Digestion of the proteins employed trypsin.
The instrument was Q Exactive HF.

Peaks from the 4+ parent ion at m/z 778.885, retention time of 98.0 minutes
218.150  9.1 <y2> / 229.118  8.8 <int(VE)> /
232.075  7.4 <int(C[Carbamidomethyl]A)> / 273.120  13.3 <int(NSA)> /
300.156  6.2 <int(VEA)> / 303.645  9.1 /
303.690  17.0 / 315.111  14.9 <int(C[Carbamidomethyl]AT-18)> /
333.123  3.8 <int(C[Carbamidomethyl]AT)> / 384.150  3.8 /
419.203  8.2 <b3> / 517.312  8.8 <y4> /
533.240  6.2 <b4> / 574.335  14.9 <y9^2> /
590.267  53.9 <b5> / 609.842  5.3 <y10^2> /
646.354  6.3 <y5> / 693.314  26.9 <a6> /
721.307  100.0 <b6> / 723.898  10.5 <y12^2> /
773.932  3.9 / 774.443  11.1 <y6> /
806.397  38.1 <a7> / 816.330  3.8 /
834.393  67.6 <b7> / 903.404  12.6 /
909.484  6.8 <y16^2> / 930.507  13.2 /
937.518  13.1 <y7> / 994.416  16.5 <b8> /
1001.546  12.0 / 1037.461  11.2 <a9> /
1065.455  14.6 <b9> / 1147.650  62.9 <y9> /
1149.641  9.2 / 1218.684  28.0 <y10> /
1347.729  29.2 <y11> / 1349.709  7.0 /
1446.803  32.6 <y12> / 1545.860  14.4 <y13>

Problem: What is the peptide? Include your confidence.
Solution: RFDNGMIC[Carbamidomethyl]ATENSAVVEAPIYKEWLAK [near certain, 99%]

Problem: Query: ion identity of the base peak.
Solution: m/z: 721.307 | Ion: b6 | Description: the first 6 residues (RFDNGM), charge 1+

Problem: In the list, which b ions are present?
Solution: b3, b4, b5, b6, b7, b8 and b9.

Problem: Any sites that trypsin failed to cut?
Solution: Yes; the enzyme missed 2, after R1 and K22.